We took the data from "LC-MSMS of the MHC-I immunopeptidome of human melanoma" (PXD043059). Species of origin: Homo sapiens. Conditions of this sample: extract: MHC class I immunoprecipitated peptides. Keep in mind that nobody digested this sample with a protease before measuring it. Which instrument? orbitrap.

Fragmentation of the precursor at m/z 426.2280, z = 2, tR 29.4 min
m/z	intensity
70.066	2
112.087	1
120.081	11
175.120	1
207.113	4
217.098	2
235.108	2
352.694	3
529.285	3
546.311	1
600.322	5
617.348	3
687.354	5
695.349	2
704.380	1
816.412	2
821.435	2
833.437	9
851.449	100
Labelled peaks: [(175.12, "y1 +R"), (546.31, "y5"), (617.35, "y6 +A"), (704.38, "y7 +S"), (352.69, "y7++"), (235.11, "b2 +FS"), (529.29, "y5-NH3"), (600.32, "y6-NH3"), (687.35, "y7-NH3"), (217.10, "b2-H2O"), (207.11, "a2"), (851.45, "p"), (112.09, "R-NH3 immonium"), (120.08, "F immonium")]
Suggested sequence: FSASARGR
Estimated probability: 0.99
Alternative assignments: -
Modified residues: none
Elemental formula: C35H58N14O11
Bond coverage: 4 of 7
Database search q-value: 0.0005
Order not fixed by the main ion series: S4-G7